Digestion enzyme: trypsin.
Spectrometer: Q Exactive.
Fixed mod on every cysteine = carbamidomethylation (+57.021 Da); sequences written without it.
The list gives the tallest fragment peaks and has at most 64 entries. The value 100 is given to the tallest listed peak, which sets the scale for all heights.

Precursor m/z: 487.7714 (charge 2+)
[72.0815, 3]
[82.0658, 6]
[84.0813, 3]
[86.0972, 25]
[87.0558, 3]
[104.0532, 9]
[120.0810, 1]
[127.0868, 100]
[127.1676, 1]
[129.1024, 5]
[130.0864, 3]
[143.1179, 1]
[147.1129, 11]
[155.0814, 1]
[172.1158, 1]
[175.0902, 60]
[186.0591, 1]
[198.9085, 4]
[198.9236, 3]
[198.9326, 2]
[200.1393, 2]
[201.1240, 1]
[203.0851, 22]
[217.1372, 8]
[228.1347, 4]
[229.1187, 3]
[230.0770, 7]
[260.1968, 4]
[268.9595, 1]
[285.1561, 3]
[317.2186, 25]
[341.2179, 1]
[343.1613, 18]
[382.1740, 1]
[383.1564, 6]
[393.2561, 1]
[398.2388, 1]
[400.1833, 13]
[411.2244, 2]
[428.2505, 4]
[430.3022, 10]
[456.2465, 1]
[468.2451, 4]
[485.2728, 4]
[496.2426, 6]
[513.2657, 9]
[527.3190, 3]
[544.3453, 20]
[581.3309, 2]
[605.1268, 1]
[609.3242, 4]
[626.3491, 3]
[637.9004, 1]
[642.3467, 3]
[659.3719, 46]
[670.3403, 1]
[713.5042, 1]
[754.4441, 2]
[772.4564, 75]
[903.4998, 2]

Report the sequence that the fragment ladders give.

The precursor sits at m/z 487.7714 with charge 2+, so the neutral mass is 973.528 Da.

In the y series, reading runs from the C-terminus and begins at water plus a proton (19.018):
y1 147.1129: +128.0951 = K
y2 260.1968: +113.0839 = L/I
y3 317.2186: +57.0218 = G
y4 430.3022: +113.0836 = L/I
y5 544.3453: +114.0431 = N
y6 659.3719: +115.0266 = D
y7 772.4564: +113.0845 = L/I
y8 903.4998: +131.0434 = M
Spacing between the final y ion and MH+: 71.04 = A

Match = AMLDNIGIK, mass (calc.) = 973.527 Da. These steps cannot tell L from I.

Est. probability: 99%
Marked peaks: 84.0813 immonium K-NH3; 86.0972 immonium L/I; 87.0558 immonium N; 104.0532 immonium M; 129.1024 y1-H2O; 130.0864 y1-NH3; 147.1129 y1; 175.0902 a2; 200.1393 int. NI-CO; 201.1240 int. LD-CO; 203.0851 b2; 228.1347 int. NI; 229.1187 int. LD; 230.0770 int. DN; 260.1968 y2; 285.1561 int. NIG; 317.2186 y3; 343.1613 int. LDN; 398.2388 int. NIGI; 400.1833 int. DNIG; 430.3022 y4; 456.2465 int. LDNI; 527.3190 y5-NH3; 544.3453 y5; 642.3467 y6-NH3; 659.3719 y6; 754.4441 y7-H2O; 772.4564 y7; 903.4998 y8